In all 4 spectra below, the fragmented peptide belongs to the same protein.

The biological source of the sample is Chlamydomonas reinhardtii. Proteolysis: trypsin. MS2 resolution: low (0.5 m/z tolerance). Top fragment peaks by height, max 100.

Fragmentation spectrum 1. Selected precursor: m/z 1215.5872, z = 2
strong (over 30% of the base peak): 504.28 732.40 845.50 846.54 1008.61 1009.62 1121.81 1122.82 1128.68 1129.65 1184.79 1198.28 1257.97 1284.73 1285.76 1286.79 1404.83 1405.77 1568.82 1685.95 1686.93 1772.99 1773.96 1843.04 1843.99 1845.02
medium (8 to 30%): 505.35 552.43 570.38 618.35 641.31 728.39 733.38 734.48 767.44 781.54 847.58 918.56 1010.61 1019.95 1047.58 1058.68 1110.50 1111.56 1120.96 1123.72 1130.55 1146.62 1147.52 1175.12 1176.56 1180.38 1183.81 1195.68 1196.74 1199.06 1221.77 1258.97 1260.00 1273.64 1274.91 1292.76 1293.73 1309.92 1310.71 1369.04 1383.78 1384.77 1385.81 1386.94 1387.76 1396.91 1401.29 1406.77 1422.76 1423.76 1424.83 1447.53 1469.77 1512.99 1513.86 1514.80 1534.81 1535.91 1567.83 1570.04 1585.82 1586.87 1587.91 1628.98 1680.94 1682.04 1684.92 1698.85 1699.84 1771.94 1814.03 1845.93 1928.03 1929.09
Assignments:
mz,ion
504.28,y4
618.35,y5 +N
732.40,y6 +N
845.50,y7 +I
1008.61,y8 +Y
1121.81,y9 +L
1284.73,y10 +Y
1383.78,y11 +V
1512.99,y12 +E
1684.92,y14 +GD
1771.94,y15 +S
1843.04,y16 +A
1180.38,y22^2
918.56,b11
1047.58,b12 +E
1146.62,b13 +V
1422.76,b15 +YL
1585.82,b16 +Y
1698.85,b17 +I
570.38,b7-H2O
641.31,b8-H2O
728.39,b9-H2O
1567.83,b16-H2O
1680.94,b17-H2O
505.35,y4+i
733.38,y6+i
846.54,y7+i
1147.52,b13+i
1423.76,b15+i
1699.84,b17+i
1843.99,y16+i
ID: ATGTGSIASGDEVYLYINNPM[+15.9949]LK - confident

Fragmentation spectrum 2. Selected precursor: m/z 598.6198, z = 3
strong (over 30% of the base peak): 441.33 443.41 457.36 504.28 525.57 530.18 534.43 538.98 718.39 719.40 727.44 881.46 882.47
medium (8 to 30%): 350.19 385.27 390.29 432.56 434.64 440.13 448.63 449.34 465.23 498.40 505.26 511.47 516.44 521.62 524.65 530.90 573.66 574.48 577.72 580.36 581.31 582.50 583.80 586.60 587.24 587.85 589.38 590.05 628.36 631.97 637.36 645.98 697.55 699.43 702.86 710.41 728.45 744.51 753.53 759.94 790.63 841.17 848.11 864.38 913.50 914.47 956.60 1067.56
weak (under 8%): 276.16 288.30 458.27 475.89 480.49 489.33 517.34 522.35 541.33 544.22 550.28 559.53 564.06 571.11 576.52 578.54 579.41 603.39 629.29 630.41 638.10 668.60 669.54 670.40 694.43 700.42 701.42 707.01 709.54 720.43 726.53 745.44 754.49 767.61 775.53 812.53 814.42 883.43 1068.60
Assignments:
mz,ion
276.16,y2 +TR
390.29,y3 +N
504.28,y4 +N
603.39,y5 +V
718.39,y6 +D
881.46,y7 +Y
441.33,y7^2
1067.56,y8 +W
534.43,y8^2
583.80,y9^2 +V
669.54,y11^2 +GN
726.53,y12^2 +N
790.63,y13^2 +K
848.11,y14^2 +D
628.36,b6
727.44,b7 +V
913.50,b8 +W
538.98,b9^2 +Y
645.98,b11^2 +DV
702.86,b12^2 +N
759.94,b13^2 +N
864.38,y7-NH3
457.36,b8^2 or b4
505.26,y4+i
629.29,b6+i
719.40,y6+i
728.45,b7+i
882.47,y7+i
914.47,b8+i
1068.60,y8+i
ID: VDKNGNVWYDVNNTR - confident

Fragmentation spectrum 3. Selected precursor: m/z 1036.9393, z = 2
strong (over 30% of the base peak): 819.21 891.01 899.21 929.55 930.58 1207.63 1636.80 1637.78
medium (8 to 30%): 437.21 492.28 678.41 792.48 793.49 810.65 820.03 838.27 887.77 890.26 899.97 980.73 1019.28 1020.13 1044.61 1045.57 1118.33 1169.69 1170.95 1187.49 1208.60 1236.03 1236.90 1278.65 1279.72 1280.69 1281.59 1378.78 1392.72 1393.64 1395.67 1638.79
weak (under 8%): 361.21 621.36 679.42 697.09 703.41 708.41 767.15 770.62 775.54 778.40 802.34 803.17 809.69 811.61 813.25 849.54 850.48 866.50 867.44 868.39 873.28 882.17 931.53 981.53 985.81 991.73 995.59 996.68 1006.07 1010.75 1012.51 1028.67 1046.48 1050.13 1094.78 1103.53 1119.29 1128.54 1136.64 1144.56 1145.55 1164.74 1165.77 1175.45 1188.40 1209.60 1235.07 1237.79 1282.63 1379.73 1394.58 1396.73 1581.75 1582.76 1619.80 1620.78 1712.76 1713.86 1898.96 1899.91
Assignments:
mz,ion
361.21,y2 +WR
492.28,y3 +M
678.41,y4 +W
792.48,y5 +N
929.55,y6 +H
1044.61,y7 +D
1207.63,y8 +Y
1278.65,y9 +A
1392.72,y10 +N
697.09,y10^2
770.62,y11^2 +F
1636.80,y12 +P
819.21,y12^2
899.21,y13^2 +C[+57.0215]
980.73,y14^2 +Y
437.21,b3 +LYC[+57.0215]
866.50,b7
1144.56,b9 +YD
1281.59,b10 +H
1395.67,b11 +N
1581.75,b12 +W
1712.76,b13 +M
1898.96,b14 +W
1619.80,y12-NH3
778.40,b6-NH3
849.54,b7-NH3
1012.51,b8-NH3
679.42,y4+i
793.49,y5+i
850.48,b7-NH3+i
930.58,y6+i
1045.57,y7+i
1145.55,b9+i
1208.60,y8+i
1282.63,b10+i
1393.64,y10+i
1396.73,b11+i
1620.78,y12-NH3+i
1637.78,y12+i
1713.86,b13+i
1899.91,b14+i
ID: LYC[+57.0215]PFNAYDHNWMWR - confident

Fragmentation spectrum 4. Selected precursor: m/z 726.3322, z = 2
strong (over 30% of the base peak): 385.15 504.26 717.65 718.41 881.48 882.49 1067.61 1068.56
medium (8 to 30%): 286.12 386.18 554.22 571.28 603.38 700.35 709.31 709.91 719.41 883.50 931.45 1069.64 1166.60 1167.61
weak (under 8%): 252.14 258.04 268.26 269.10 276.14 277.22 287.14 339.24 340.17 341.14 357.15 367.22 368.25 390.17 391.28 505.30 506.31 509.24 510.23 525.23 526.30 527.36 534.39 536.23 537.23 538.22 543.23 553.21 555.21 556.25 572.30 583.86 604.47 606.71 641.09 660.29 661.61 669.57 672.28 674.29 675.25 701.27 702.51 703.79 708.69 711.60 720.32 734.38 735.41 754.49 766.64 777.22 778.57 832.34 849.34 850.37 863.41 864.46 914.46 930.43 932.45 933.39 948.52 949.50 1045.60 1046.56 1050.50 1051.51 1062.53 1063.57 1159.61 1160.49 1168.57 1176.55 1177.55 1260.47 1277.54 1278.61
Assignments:
mz,ion
276.14,y2 +TR
390.17,y3 +N
504.26,y4 +N
603.38,y5 +V
718.41,y6 +D
881.48,y7 +Y
1067.61,y8 +W
534.39,y8^2
1166.60,y9 +V
286.12,b3 +NGN
385.15,b4 +V
571.28,b5 +W
849.34,b7 +YD
948.52,b8 +V
1062.53,b9 +N
1176.55,b10 +N
700.35,y6-H2O
1050.50,y8-NH3
269.10,b3-NH3
368.25,b4-NH3
553.21,b5-H2O
554.22,b5-NH3
832.34,b7-NH3
931.45,b8-NH3
357.15,a4
543.23,a5
717.65,precursor-H2O^2
386.18,b4+i
391.28,y3+i
505.30,y4+i
555.21,b5-NH3+i
572.30,b5+i
604.47,y5+i
719.41,y6+i
850.37,b7+i
882.49,y7+i
932.45,b8-NH3+i
949.50,b8+i
1051.51,y8-NH3+i
1063.57,b9+i
1068.56,y8+i
1167.61,y9+i
ID: NGNVWYDVNNTR - confident

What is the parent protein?
Uncharacterized protein (CHLRE_09g406600v5, A8J7S1).

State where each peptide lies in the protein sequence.
LYCPFNAYDHNWMWR (72-86), ATGTGSIASGDEVYLYINNPMLK (90-112), VDKNGNVWYDVNNTR (269-283), NGNVWYDVNNTR (272-283).

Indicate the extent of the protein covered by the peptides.
They cover 15% of the protein, 53 of its 354 residues.